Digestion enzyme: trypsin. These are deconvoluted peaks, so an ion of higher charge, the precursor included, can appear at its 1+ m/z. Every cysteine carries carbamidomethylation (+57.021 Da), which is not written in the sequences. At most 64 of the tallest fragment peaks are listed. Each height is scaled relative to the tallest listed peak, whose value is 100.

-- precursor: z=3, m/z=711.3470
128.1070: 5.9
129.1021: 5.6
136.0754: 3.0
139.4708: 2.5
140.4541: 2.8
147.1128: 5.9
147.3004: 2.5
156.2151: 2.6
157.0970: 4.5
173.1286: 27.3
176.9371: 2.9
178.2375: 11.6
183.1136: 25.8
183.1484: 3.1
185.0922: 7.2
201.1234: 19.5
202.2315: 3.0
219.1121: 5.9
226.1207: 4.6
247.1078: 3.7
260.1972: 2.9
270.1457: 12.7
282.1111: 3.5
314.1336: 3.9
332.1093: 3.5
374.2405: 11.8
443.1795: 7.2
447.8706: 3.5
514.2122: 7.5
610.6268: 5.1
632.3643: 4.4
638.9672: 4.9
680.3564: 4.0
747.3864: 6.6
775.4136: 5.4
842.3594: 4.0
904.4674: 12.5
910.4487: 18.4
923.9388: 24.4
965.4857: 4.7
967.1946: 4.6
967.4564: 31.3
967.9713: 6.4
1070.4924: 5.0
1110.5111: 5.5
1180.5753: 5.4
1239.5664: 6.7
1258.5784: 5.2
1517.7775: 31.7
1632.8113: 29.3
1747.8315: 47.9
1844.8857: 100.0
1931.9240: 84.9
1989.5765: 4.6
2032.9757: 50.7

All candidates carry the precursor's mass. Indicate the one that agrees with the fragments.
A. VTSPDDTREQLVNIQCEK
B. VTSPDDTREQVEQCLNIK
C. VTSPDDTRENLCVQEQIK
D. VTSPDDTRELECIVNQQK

VTSPDDTREQVEQCLNIK, option B. Matched b and y ions by option: 8 for A, 12 for B, 10 for C and 8 for D.

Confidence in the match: firm, 99%
Identified fragments: y1 = 147.1128, y2 = 260.1972, y3 = 374.2405, y6 = 775.4136, y7 = 904.4674, y12 = 1517.7775, y13 = 1632.8113, y14 = 1747.8315, y15 = 1844.8857, y16 = 1931.9240, y17 = 2032.9757, b2 = 201.1234, y1-H2O = 129.1021, b2-H2O = 183.1136, b3-H2O = 270.1457, a2 = 173.1286, int. SP-CO = 157.0970, int. SP = 185.0922, int. DDT = 332.1093